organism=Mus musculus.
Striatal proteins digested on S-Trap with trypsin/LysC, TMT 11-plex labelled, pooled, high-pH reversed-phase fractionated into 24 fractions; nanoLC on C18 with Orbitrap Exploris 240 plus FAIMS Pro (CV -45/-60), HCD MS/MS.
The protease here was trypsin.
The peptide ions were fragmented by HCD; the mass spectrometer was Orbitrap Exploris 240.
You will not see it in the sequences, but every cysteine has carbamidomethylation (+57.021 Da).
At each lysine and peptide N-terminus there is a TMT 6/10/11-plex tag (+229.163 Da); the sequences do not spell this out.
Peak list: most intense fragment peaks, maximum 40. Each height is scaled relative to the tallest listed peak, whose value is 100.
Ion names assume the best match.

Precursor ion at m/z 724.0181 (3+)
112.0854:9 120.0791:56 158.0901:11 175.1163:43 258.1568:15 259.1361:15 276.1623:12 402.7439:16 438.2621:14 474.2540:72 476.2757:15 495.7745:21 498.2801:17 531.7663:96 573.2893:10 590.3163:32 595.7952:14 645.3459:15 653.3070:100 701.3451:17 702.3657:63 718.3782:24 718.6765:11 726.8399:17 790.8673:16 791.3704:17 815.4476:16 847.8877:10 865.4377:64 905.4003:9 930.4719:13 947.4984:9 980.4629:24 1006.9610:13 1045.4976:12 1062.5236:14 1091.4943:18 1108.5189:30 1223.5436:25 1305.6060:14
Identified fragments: 175.1163 y1 | 276.1623 y2 | 476.2757 y4 | 590.3163 y5 | 718.3782 y6 | 865.4377 y7 | 980.4629 y8 | 1108.5189 y9 | 1223.5436 y10 | 258.1568 b2++ | 947.4984 b6 | 474.2540 b6++ | 1062.5236 b7 | 531.7663 b7++ | 595.7952 b8++ | 1305.6060 b9 | 653.3070 b9++ | 726.8399 b10++ | 790.8673 b11++ | 847.8877 b12++ | 158.0901 y1-NH3 | 259.1361 y2-NH3 | 573.2893 y5-NH3 | 701.3451 y6-NH3 | 1091.4943 y9-NH3 | 498.2801 b2-NH3 | 645.3459 b3-NH3 | 702.3657 b4-NH3 | 815.4476 b5-NH3 | 930.4719 b6-NH3 | 1045.4976 b7-NH3 | 112.0854 imm. R-NH3 | 120.0791 imm. F | 791.3704 b11++ isotope
Shortlist:
1. ERFGIDDQDFQNSLTR (99%)
Chemical formula: C90[13C]4H145N26[15N]O32
Precursor error: -15.1 ppm
Share of listed intensity explained: 92%
Bonds covered: 10 of 15
From protein: Phosphatidylinositol 5-phosphate 4-kinase type-2 alpha (Pip4k2a, O70172)
Observed mass: 2169.032 Da
Order not shown by the fragments: E1-R2, F3-D6, S13-L14